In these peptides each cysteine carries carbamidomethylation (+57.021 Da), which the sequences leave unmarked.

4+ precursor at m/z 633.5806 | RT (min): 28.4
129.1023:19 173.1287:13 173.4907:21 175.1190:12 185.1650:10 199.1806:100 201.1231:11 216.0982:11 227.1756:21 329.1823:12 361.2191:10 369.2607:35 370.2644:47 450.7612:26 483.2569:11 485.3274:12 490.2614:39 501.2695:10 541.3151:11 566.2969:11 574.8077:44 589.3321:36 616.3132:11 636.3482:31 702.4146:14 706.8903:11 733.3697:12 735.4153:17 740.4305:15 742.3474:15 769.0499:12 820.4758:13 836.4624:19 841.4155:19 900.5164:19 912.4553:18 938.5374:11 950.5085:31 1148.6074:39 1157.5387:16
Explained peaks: no ion series assigned
Rank 1: no confident match

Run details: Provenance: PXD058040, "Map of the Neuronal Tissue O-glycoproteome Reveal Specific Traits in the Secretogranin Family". Sample source (organism): Homo sapiens. Experimental condition: strain: SH-SY5Y; material: conditioned culture medium (secretome); genotype: wild type; medium: serum-free RPMI. Proteins were proteolysed with trypsin. These are HCD spectra acquired on Orbitrap Fusion.